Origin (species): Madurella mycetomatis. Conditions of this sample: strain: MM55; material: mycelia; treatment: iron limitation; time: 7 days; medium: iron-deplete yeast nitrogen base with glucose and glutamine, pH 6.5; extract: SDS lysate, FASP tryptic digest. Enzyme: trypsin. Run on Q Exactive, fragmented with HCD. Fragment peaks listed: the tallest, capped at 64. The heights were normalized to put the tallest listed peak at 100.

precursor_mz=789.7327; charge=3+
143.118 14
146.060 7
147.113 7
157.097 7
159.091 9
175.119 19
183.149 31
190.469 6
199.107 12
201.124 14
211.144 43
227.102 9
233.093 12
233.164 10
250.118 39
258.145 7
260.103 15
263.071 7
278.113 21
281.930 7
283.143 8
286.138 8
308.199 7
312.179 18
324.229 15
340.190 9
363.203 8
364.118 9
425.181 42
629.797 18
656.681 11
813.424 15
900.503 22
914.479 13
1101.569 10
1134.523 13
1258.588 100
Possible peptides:
1. NYFLFTPLLPSC(cam)TTGTIEHR: 90%
Modifications: carbamidomethylation on C12 | Elemental formula: C108H163N27O31S | Theoretical neutral mass: 2366.1729 Da | Mass error: +1.4 ppm | From protein: NADH:ubiquinone reductase (non-electrogenic) (MMYC01_207624, A0A175VVH3) | Residues: 149-168 | Neutral mass: 2366.176 Da | Order not fixed by the main ion series: N1-Y2, L4-L9, P10-C12, T14-E18
Peak annotations:
1258.59 → y11
211.14 → PL internal
425.18 → b3
250.12 → a2
183.15 → PL-CO internal
278.11 → b2
175.12 → y1
629.80 → y11++
312.18 → y2
324.23 → PLL internal
813.42 → y7
260.10 → b2-H2O
914.48 → y8
199.11 → TP internal